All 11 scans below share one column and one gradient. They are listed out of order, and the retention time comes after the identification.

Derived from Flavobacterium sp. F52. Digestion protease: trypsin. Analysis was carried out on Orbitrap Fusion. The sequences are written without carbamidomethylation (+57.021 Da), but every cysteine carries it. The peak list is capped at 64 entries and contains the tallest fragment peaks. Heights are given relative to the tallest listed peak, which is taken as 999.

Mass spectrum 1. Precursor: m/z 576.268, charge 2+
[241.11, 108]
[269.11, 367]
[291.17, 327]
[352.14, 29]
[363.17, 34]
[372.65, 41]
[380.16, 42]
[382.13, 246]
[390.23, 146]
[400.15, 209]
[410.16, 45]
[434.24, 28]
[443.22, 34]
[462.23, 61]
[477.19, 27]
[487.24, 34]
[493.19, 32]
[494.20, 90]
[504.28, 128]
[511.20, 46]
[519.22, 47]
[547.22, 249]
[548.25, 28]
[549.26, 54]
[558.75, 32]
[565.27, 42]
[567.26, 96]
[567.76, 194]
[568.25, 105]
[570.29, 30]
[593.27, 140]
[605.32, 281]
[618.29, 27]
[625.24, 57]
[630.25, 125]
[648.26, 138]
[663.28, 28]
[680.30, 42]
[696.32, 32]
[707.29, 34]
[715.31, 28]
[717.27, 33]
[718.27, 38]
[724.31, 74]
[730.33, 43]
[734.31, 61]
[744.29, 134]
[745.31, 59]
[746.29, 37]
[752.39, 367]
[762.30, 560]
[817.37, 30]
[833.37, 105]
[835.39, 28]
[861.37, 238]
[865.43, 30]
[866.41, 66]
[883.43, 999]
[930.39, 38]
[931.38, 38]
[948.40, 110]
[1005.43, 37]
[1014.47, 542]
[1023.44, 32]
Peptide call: HMMFTNVSGK [0.99]
Matched peaks: 291.17 = y3, 390.23 = y4, 504.28 = y5, 605.32 = y6, 752.39 = y7, 883.43 = y8, 1014.47 = y9, 269.11 = b2, 400.15 = b3, 547.22 = b4, 648.26 = b5, 762.30 = b6, 861.37 = b7, 948.40 = b8, 1005.43 = b9, 865.43 = y8-H2O, 382.13 = b3-H2O, 630.25 = b5-H2O, 744.29 = b6-H2O, 372.65 = b6-H2O^2+, 930.39 = b8-H2O, 931.38 = b8-NH3, 241.11 = a2, 734.31 = a6, 567.26 = precursor-H2O^2+, 363.17 = int. FTN, 380.16 = int. MFT, 410.16 = int. MMF, 462.23 = int. FTNV, 494.20 = int. MFTN, 511.20 = int. MMFT
Retention time: 18.2 min

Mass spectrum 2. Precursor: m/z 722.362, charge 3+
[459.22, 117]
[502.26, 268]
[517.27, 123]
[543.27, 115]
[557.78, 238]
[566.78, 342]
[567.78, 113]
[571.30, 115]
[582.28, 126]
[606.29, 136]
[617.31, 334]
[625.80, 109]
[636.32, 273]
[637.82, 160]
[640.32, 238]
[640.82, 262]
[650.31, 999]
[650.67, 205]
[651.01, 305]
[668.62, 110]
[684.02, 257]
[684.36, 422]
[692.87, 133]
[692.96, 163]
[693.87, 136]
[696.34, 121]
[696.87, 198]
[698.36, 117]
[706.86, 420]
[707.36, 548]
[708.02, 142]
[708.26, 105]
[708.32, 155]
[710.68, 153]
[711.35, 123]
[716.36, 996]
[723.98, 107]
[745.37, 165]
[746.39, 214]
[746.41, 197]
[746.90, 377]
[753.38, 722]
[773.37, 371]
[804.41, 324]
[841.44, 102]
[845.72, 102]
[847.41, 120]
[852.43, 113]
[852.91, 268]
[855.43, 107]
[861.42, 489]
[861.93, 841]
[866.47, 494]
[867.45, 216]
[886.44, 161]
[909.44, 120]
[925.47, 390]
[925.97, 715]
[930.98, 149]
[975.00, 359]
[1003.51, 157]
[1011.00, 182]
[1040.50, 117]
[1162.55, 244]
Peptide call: DTVKDDVIFEHLYELSGGK [0.99]
Matched peaks: 753.38 = y7, 866.47 = y8, 1003.51 = y9, 502.26 = y9^2+, 566.78 = y10^2+, 640.32 = y11^2+, 696.87 = y12^2+, 746.39 = y13^2+, 861.42 = y15^2+, 925.47 = y16^2+, 617.31 = y16^3+, 975.00 = y17^2+, 684.02 = y18^3+, 773.37 = b7, 886.44 = b8, 517.27 = b9^2+, 1162.55 = b10, 650.31 = b11^2+, 706.86 = b12^2+, 852.91 = b14^2+, 909.44 = b15^2+, 557.78 = y10-H2O^2+, 852.43 = y15-H2O^2+, 745.37 = a7, 716.36 = precursor-H2O^3+, 684.36 = y18^3+ 13C, 707.36 = b12^2+ 13C, 746.90 = y13^2+ 13C, 861.93 = y15^2+ 13C, 925.97 = y16^2+ 13C
Retention time: 41.0 min

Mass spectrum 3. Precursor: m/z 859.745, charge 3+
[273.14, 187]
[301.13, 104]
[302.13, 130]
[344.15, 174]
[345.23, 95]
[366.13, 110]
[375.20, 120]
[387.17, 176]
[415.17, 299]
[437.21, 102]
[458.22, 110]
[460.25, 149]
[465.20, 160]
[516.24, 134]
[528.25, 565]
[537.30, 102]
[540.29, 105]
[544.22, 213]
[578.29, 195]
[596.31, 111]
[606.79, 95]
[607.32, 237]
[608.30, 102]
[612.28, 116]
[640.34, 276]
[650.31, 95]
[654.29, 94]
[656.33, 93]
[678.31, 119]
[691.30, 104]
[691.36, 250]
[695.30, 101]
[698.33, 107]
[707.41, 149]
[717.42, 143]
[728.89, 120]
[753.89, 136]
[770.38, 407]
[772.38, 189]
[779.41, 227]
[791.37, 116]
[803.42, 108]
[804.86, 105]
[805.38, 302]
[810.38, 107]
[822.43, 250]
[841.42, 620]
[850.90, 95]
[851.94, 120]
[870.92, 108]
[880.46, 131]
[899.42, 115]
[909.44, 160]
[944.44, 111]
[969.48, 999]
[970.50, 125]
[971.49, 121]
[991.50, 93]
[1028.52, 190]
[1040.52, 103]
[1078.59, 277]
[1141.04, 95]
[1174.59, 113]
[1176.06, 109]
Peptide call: YSDVLLM[Oxidation]AAELGSGNAQAYFDAVR [0.99]
Matched peaks: 345.23 = y3, 460.25 = y4, 607.32 = y5, 770.38 = y6, 841.42 = y7, 969.48 = y8, 1040.52 = y9, 678.31 = y13^2+, 366.13 = b3, 465.20 = b4, 578.29 = b5, 691.36 = b6, 909.44 = b8, 302.13 = int. SDV
Probable second peptide in the scan: DLDAEFFTPAGMYIK [z=2] - 344.15 = b3, 544.22 = b5, 779.41 = y7, 880.46 = y8, 1174.59 = y10
Retention time: 43.6 min

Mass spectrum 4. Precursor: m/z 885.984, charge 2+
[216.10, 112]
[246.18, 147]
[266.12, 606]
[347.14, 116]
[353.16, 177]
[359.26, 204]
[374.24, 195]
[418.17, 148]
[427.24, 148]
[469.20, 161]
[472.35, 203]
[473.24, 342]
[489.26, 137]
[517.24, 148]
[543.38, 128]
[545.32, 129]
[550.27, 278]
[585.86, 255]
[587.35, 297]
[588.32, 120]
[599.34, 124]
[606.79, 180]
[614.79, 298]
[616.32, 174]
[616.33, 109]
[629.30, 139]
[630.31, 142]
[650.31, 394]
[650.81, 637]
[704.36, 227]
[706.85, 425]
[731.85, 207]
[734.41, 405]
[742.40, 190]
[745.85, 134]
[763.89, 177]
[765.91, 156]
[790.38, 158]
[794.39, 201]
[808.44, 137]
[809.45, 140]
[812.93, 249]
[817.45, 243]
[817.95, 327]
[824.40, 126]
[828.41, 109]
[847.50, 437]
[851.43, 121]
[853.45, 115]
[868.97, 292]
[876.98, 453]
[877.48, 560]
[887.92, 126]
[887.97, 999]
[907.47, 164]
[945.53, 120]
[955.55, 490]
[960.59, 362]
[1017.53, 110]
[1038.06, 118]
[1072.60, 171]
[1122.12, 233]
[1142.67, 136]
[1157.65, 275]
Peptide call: HQSLYLDELEALLVK [0.99]
Matched peaks: 246.18 = y2, 359.26 = y3, 472.35 = y4, 543.38 = y5, 1142.67 = y10, 817.45 = y14^2+, 266.12 = b2, 353.16 = b3, 629.30 = b5, 742.40 = b6, 550.27 = b9^2+, 614.79 = b10^2+, 650.31 = b11^2+, 706.85 = b12^2+, 812.93 = b14^2+, 808.44 = y14-H2O^2+, 876.98 = precursor-H2O^2+, 877.48 = precursor-NH3^2+, 817.95 = y14^2+ 13C
Retention time: 43.8 min

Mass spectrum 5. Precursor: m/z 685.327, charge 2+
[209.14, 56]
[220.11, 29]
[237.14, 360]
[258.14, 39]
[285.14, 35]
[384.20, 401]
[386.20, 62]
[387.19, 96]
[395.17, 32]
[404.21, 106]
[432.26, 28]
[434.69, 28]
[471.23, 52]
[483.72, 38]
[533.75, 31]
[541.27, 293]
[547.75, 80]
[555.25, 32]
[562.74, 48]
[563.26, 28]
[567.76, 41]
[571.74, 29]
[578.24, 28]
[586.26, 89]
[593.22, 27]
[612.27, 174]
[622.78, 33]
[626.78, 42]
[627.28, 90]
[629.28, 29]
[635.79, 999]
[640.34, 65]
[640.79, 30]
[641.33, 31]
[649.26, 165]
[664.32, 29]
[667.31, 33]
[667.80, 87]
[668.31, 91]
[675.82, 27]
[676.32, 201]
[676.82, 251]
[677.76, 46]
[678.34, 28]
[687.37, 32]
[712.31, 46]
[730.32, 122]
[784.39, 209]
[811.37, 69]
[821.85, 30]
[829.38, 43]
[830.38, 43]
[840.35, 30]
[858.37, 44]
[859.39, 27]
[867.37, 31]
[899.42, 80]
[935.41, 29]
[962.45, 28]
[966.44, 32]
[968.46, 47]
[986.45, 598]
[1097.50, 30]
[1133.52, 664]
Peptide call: VHFSDGSVHQEK [0.99]
Matched peaks: 404.21 = y3, 541.27 = y4, 640.34 = y5, 784.39 = y7, 899.42 = y8, 986.45 = y9, 1133.52 = y10, 635.79 = y11^2+, 237.14 = b2, 384.20 = b3, 471.23 = b4, 586.26 = b5, 730.32 = b7, 829.38 = b8, 966.44 = b9, 483.72 = b9^2+, 547.75 = b10^2+, 612.27 = b11^2+, 258.14 = y2-H2O, 386.20 = y3-H2O, 387.19 = y3-NH3, 968.46 = y9-H2O, 626.78 = y11-H2O^2+, 627.28 = y11-NH3^2+, 712.31 = b7-H2O, 811.37 = b8-H2O, 209.14 = a2, 676.32 = precursor-H2O^2+, 676.82 = precursor-NH3^2+, 285.14 = int. HF, 395.17 = int. HQE, 830.38 = b8 13C
Retention time: 11.9 min

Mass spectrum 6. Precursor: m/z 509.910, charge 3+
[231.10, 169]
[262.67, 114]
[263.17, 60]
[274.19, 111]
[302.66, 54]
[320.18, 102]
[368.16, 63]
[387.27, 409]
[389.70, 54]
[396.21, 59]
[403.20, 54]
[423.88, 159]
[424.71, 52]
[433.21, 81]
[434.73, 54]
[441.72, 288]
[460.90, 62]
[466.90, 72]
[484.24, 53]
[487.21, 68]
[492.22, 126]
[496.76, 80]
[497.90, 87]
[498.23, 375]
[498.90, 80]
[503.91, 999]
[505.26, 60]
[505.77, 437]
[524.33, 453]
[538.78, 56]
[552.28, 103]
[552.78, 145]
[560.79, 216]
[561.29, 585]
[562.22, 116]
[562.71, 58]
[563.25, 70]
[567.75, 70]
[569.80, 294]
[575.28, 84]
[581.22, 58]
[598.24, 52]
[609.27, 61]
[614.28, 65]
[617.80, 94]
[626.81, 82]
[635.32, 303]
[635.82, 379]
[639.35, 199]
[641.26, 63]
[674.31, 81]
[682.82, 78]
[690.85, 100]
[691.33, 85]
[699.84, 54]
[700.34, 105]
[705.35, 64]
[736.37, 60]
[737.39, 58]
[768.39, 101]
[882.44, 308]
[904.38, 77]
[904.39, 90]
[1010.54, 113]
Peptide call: EEMQKNEDHIVR [0.99]
Matched peaks: 274.19 = y2, 387.27 = y3, 524.33 = y4, 639.35 = y5, 320.18 = y5^2+, 768.39 = y6, 882.44 = y7, 441.72 = y7^2+, 1010.54 = y8, 505.77 = y8^2+, 569.80 = y9^2+, 635.32 = y10^2+, 423.88 = y10^3+, 699.84 = y11^2+, 466.90 = y11^3+, 433.21 = y7-NH3^2+, 496.76 = y8-H2O^2+, 560.79 = y9-H2O^2+, 561.29 = y9-NH3^2+, 626.81 = y10-NH3^2+, 691.33 = y11-NH3^2+, 562.22 = b9-H2O^2+, 562.71 = b9-NH3^2+, 231.10 = a2, 503.91 = precursor-H2O^3+, 635.82 = y10^2+ 13C
Retention time: 11.7 min

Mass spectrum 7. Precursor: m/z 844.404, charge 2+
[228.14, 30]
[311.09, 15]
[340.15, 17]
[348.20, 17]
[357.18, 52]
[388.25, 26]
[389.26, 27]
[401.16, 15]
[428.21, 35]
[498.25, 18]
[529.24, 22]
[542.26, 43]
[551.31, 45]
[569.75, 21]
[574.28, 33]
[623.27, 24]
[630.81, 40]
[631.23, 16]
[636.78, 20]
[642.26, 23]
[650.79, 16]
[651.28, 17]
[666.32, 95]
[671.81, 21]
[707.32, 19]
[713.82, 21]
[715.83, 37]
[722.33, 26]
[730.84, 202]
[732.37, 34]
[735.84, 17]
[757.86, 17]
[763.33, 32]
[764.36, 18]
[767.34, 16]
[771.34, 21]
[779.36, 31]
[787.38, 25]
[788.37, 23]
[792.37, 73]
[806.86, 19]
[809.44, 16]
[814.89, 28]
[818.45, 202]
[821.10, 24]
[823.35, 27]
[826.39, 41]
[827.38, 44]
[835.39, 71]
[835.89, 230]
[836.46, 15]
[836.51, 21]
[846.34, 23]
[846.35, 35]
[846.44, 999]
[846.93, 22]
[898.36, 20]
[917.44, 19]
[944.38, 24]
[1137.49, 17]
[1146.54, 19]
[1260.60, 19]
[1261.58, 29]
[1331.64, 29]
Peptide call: NIEANQTNHDYLQK [0.99]
Matched peaks: 388.25 = y3, 551.31 = y4, 917.44 = y7, 1146.54 = y9, 1260.60 = y10, 630.81 = y10^2+, 1331.64 = y11, 666.32 = y11^2+, 730.84 = y12^2+, 787.38 = y13^2+, 228.14 = b2, 357.18 = b3, 428.21 = b4, 542.26 = b5, 1137.49 = b10, 650.79 = b11^2+, 707.32 = b12^2+, 722.33 = y12-NH3^2+, 340.15 = b3-NH3, 642.26 = b11-NH3^2+, 835.39 = precursor-H2O^2+, 835.89 = precursor-NH3^2+, 529.24 = int. HDYL
Retention time: 15.6 min

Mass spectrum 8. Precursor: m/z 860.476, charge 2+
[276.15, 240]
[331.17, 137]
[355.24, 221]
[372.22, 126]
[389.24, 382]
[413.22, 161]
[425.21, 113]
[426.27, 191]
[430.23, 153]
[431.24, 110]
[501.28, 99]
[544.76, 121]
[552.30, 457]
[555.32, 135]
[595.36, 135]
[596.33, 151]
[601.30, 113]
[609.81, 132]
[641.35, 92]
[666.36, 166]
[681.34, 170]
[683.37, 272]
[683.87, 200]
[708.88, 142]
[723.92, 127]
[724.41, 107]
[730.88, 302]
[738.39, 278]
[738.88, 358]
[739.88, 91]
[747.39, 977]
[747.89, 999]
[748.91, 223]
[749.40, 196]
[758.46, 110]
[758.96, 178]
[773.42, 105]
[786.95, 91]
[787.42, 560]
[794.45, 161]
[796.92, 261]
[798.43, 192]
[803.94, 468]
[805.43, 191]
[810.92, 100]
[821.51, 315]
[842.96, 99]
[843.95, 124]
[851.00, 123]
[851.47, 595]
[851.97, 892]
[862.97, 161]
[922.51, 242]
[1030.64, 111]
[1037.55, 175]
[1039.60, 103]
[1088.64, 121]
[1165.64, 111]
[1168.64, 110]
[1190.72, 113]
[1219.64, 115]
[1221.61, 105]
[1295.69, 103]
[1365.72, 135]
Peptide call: LLQAEKDKIEYLEK [0.99]
Matched peaks: 276.15 = y2, 389.24 = y3, 552.30 = y4, 681.34 = y5, 922.51 = y7, 1037.55 = y8, 1165.64 = y9, 1365.72 = y11, 683.37 = y11^2+, 747.39 = y12^2+, 803.94 = y13^2+, 355.24 = b3, 426.27 = b4, 555.32 = b5, 798.43 = b7, 1039.60 = b9, 1168.64 = b10, 666.36 = b11^2+, 787.42 = b13^2+, 372.22 = y3-NH3, 738.39 = y12-H2O^2+, 738.88 = y12-NH3^2+, 851.47 = precursor-H2O^2+, 851.97 = precursor-NH3^2+, 747.89 = y12^2+ 13C
Retention time: 23.7 min

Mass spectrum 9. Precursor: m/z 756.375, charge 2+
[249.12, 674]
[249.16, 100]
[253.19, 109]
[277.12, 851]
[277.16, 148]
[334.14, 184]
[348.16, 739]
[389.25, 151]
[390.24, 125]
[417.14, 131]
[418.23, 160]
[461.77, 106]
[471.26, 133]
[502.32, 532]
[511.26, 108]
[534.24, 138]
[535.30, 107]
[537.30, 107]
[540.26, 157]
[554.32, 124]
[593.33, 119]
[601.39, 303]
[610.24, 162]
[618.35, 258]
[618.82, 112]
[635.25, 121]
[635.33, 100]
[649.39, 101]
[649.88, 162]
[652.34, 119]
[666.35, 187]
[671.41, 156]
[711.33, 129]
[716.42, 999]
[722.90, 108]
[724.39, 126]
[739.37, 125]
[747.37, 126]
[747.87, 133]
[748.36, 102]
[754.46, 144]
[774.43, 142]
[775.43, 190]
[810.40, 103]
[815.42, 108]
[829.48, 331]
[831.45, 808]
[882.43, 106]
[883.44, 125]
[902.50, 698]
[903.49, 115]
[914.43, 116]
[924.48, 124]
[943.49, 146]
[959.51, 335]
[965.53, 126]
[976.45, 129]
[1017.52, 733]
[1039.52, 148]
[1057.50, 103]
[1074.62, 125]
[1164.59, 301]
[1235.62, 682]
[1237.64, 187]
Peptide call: FEAFDWDVLEIK [0.85]; else FEAFDWDVIEIK [0.15]
The sequence fits with Ile and with Leu.
Matched peaks (first sequence): 502.32 = y4, 601.39 = y5, 716.42 = y6, 902.50 = y7, 1017.52 = y8, 1164.59 = y9, 1235.62 = y10, 277.12 = b2, 348.16 = b3, 610.24 = b5, 249.12 = a2, 747.37 = precursor-H2O^2+, 334.14 = int. AFD, 417.14 = int. DWD, 747.87 = precursor-H2O^2+ 13C
Retention time: 44.1 min

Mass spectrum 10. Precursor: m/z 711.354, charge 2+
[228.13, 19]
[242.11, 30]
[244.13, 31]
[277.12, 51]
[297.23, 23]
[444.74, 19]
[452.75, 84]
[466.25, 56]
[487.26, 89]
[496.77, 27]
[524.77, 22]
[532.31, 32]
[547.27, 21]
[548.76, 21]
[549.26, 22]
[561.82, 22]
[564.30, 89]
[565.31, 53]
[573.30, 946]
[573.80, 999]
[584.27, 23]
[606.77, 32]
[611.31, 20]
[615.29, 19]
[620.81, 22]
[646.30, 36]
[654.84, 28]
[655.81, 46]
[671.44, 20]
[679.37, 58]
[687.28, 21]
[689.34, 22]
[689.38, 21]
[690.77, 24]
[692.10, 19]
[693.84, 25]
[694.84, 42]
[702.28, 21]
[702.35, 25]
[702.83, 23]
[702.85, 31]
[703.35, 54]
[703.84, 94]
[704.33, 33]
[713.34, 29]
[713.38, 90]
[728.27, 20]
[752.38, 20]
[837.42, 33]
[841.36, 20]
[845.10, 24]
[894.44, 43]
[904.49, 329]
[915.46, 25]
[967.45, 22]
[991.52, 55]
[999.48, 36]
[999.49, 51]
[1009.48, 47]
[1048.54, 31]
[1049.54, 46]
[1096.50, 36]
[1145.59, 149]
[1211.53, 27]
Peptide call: FEPGSPQFNSALK [0.99]
Matched peaks: 532.31 = y5, 679.37 = y6, 904.49 = y8, 452.75 = y8^2+, 991.52 = y9, 1048.54 = y10, 524.77 = y10^2+, 1145.59 = y11, 573.30 = y11^2+, 277.12 = b2, 487.26 = y9-H2O^2+, 564.30 = y11-H2O^2+, 702.35 = precursor-H2O^2+, 242.11 = int. PGS, 573.80 = y11^2+ 13C, 702.85 = precursor-H2O^2+ 13C
Retention time: 27.4 min

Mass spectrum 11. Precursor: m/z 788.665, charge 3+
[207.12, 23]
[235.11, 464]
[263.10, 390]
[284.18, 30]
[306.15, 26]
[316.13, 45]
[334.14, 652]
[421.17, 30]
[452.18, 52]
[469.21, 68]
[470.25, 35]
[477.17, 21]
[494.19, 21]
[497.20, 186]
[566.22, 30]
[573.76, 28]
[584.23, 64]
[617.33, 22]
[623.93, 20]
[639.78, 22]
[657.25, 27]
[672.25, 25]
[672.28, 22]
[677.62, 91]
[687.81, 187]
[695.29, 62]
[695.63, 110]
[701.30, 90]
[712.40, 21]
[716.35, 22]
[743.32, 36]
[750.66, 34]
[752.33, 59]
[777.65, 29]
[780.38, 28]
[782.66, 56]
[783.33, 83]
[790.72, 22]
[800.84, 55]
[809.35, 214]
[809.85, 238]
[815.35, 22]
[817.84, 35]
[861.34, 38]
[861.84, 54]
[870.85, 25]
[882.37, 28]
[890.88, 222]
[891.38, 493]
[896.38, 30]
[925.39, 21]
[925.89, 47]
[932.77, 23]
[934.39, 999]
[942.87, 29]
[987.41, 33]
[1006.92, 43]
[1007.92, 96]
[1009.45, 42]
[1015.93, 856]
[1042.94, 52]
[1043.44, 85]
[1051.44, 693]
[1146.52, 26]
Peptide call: DFAYSYNEPMHNDYFWHK [0.99]
Matched peaks: 284.18 = y2, 470.25 = y3, 617.33 = y4, 780.38 = y5, 1009.45 = y7, 1146.52 = y8, 573.76 = y8^2+, 687.81 = y10^2+, 752.33 = y11^2+, 809.35 = y12^2+, 890.88 = y13^2+, 934.39 = y14^2+, 1015.93 = y15^2+, 1051.44 = y16^2+, 263.10 = b2, 334.14 = b3, 497.20 = b4, 584.23 = b5, 861.34 = b7, 743.32 = y11-H2O^2+, 800.84 = y12-NH3^2+, 882.37 = y13-NH3^2+, 925.39 = y14-H2O^2+, 925.89 = y14-NH3^2+, 1006.92 = y15-H2O^2+, 1042.94 = y16-NH3^2+, 316.13 = b3-H2O, 566.22 = b5-H2O, 235.11 = a2, 306.15 = a3, 469.21 = a4, 782.66 = precursor-H2O^3+, 494.19 = int. SYNE, 809.85 = y12^2+ 13C, 1043.44 = y16-NH3^2+ 13C
Retention time: 34.9 min